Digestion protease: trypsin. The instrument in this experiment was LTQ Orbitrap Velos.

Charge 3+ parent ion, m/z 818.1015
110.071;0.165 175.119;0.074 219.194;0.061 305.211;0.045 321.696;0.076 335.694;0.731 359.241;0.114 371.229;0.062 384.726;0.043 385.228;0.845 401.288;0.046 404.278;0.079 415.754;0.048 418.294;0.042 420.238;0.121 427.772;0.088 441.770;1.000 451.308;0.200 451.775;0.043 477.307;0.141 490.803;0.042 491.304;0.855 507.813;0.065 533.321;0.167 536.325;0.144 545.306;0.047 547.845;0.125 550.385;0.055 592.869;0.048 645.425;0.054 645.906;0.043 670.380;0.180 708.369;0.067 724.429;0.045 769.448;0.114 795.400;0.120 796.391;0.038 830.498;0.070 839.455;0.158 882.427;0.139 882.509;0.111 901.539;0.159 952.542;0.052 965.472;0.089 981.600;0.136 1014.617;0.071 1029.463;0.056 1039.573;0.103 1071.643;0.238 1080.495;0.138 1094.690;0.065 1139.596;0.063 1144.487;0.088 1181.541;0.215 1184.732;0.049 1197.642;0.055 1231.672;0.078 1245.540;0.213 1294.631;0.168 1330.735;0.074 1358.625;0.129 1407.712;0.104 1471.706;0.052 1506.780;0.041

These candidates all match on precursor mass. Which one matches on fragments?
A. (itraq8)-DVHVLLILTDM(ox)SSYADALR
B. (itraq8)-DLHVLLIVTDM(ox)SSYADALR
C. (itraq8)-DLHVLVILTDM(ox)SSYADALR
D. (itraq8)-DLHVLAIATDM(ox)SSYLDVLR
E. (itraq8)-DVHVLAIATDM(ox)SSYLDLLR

Pick C, (itraq8)-DLHVLVILTDM(ox)SSYADALR. Count the b and y ions that match: 17 for A, 17 for B, 23 for C, 9 for D and 5 for E.

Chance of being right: 99%
Identified fragments: b5^2 = 441.770, b6^2 = 491.304, b4^2 = 385.228, b3^2 = 335.694, y11-CH4SO = 1181.541, y11 = 1245.540, b3 = 670.380, y12-CH4SO = 1294.631, b2 = 533.321, imm(H) = 110.071, y8 = 882.427, y10-CH4SO = 1080.495, b6 = 981.600, y12 = 1358.625, b7^2 = 547.845, b1 = 420.238, y7 = 795.400, b4 = 769.448, y3 = 359.241, y13-CH4SO = 1407.712, y9-CH4SO = 965.472, y10 = 1144.487, y1 = 175.119, y6 = 708.369, b7 = 1094.690, b18^2 = 1139.596, y9 = 1029.463, y13 = 1471.706, y5 = 545.306, whole tag = 305.211, b9-H2O^2 = 645.906, y14-CH4SO = 1506.780